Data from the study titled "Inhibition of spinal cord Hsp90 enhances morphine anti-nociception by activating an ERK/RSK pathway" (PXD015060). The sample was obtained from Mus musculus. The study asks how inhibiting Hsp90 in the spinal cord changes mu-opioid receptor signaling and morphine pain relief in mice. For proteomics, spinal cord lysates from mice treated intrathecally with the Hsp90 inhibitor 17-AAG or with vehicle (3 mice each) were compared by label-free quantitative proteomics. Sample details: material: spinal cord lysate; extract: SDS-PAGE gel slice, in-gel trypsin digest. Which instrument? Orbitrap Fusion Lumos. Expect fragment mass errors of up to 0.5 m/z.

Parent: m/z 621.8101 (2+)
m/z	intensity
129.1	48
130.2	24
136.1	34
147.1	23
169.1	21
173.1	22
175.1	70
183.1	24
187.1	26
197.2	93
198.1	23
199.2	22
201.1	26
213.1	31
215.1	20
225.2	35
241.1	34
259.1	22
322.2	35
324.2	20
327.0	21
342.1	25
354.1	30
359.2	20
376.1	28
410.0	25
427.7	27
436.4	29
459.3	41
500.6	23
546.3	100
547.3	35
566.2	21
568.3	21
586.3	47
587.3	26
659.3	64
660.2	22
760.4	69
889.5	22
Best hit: [Ammonia-loss]-QIEETLSHFR
Reliability: 0.99
Chemical formula: C55H83N15O18 | Protein: Hexokinase-1 (Hk1, P17710) | Organism: Mus musculus | Observed mass: 1241.606 Da | Order not fixed by the main ion series: Q1-I2
Fragment assignments:
546.3 → y(4)
197.2 → a(2)
175.1 → y(1)
760.4 → y(6)
659.3 → y(5)
459.3 → y(3)
322.2 → y(2)
225.2 → b(2)
547.3 → y(4) isotope
354.1 → b(3)
436.4 → y(7)-H2O++
660.2 → y(5) isotope
889.5 → y(7)
566.2 → b(5)-H2O